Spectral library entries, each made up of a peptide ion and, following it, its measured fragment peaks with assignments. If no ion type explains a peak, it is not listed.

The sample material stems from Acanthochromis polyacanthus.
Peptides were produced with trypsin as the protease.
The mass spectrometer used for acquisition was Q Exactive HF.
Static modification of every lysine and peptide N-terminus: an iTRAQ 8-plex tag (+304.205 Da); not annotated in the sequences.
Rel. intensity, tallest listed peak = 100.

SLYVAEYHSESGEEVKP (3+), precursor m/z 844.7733
[
> 110.072   100.00 H immonium
> 136.076   38.93 Y immonium
> 305.210   23.70 whole tag
> 392.243   15.19 b1
> 505.327   15.10 b2
> 548.369   25.89 y2
> 668.388   25.75 b3
> 767.461   22.72 b4
> 838.500   18.61 b5
> 962.537   8.16 y6
> 967.538   42.63 b6
> 1130.602   28.02 b7
> 1265.650   11.74 y9
]
How sure: confident, 99%